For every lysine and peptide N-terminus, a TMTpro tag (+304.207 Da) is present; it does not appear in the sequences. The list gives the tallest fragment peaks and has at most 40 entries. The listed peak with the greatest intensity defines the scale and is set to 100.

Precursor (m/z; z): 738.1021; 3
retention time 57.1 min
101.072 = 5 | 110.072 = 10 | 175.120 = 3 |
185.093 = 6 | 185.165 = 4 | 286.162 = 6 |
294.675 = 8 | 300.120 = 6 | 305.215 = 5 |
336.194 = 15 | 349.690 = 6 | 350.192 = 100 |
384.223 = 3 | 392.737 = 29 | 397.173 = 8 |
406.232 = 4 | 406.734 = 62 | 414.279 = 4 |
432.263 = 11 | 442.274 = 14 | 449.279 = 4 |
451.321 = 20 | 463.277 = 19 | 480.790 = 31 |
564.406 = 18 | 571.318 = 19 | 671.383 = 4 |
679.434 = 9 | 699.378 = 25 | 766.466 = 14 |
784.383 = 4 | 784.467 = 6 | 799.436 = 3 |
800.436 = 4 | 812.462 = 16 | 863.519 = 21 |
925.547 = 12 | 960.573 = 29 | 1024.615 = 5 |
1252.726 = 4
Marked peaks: 451.32 y1 +K | 564.41 y2 +L | 679.43 y3 +D | 766.47 y4 +S | 863.52 y5 +P | 432.26 y5^2 | 960.57 y6 +P | 480.79 y6^2 | 442.27 b1 +H | 571.32 b2 +E | 286.16 b2^2 | 699.38 b3 +Q | 350.19 b3^2 | 812.46 b4 +I | 406.73 b4^2 | 925.55 b5 +L | 463.28 b5^2 | 1024.62 b6 +V | 1252.73 b8 +LD | 414.28 a1 | 671.38 a3 | 784.47 a4 | 185.09 int(PS) | 300.12 int(PSD) | 397.17 int(DPPS) | 101.07 imm Q | 110.07 imm H | 305.22 tag ion
Peptide matches:
#1 HEQILVLDPPSDLK: 0.99
PTMs: only the fixed ones | Monoisotopic mass: 2211.2760 Da | Precursor mass error: +3.8 ppm | Explained intensity: 85% | Bond coverage: 12 of 13 | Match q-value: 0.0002 | Residues whose order the peaks leave open: L7-D8

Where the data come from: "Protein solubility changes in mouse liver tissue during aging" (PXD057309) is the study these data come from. The sample under study is from Mus musculus. The study examines how protein solubility changes in mouse liver with age, profiling soluble and insoluble (insolubilome) protein fractions. Liver tissue fractions from mice of different ages were TMT 18-plex labelled, pooled and fractionated, so each run holds all conditions. Liver fractions run on short gels, in-gel trypsin digestion, TMT 18-plex labelling, pooled, basic pH reverse-phase offline fractionation, nano C18 acidic LC-MS/MS (90 min) in data-dependent HCD mode. The protease here was trypsin. MS2 spectra: HCD, acquired on Orbitrap Exploris 480.